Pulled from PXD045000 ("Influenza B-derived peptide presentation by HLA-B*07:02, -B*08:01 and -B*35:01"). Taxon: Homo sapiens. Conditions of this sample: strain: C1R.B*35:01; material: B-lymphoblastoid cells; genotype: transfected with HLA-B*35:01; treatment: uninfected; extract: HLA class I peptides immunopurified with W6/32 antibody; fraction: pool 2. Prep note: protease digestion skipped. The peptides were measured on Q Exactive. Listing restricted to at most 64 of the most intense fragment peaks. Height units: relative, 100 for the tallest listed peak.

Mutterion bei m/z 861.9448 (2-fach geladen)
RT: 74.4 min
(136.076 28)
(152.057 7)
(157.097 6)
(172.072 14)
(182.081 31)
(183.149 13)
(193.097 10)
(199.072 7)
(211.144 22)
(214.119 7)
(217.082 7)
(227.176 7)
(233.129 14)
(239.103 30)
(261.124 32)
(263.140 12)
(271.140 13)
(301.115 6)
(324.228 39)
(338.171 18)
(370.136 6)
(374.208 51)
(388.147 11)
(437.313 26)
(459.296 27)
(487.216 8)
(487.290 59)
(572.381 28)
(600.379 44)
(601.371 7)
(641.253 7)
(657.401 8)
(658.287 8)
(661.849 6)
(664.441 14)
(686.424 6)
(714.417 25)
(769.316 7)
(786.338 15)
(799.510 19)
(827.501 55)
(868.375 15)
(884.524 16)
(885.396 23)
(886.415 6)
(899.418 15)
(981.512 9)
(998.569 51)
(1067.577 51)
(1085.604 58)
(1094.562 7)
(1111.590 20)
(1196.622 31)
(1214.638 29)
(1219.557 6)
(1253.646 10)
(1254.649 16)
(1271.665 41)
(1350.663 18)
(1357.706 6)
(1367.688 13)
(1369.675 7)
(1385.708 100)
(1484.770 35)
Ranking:
#1 YPIILGGLGNSEGNVGY | likely
#2 PYIILGGLGNSEGNVGY | unlikely
Identified fragments, assuming the first: 182.08: y1, 239.10: y2, 338.17: y3, 261.12: b2, 374.21: b3, 487.29: b4, 600.38: b5, 657.40: b6, 714.42: b7, 827.50: b8, 884.52: b9, 998.57: b10, 1085.60: b11, 1214.64: b12, 1271.67: b13, 1385.71: b14, 1484.77: b15, 1219.56: y13-NH3, 1196.62: b12-H2O, 1253.65: b13-H2O, 1367.69: b14-H2O, 233.13: a2, 459.30: a4, 572.38: a5, 686.42: a7, 799.51: a8, 1357.71: a14, 157.10: int VG, 172.07: int GN, 183.15: int PI-CO, 199.07: int SE-H2O, 211.14: int PI, 214.12: int NV, 217.08: int SE, 227.18: int II, 271.14: int GNV, 301.12: int EGN, 324.23: int PII, 388.15: int GNSE, 437.31: int PIIL, 136.08: Imm-Y